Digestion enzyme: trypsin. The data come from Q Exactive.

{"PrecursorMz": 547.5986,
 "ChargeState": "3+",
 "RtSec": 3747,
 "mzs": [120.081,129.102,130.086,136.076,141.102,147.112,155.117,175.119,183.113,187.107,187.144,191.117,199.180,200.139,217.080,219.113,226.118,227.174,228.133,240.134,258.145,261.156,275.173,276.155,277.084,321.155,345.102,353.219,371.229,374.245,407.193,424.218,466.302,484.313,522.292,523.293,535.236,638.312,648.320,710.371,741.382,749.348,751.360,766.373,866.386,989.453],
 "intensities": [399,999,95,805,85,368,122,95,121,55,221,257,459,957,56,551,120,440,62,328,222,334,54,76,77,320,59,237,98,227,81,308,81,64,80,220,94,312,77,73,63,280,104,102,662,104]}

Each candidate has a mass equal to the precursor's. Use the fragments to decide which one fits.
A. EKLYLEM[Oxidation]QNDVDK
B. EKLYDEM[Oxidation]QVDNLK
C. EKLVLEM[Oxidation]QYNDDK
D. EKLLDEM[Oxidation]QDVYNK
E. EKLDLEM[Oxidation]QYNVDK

Answer: D (EKLLDEM[Oxidation]QDVYNK). For the b and y ions, the match counts are 3 for A, 4 for B, 3 for C, 9 for D and 5 for E.

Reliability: high, 99%
Explained peaks: 129.10 = y1-H2O+ | 136.08 = immonium Y | 147.11 = y1+ | 261.16 = y2+ | 240.13 = b2-H2O+ | 638.31 = y5+ | 424.22 = y3+ | 749.35 = y6-NH3+ | 353.22 = b3-H2O+ | 258.15 = b2+ | 523.29 = y4+ | 766.37 = y6+ | 371.23 = b3+ | 130.09 = y1-NH3+ | 407.19 = y3-NH3+ | 466.30 = b4-H2O+ | 710.37 = b6-H2O+ | 484.31 = b4+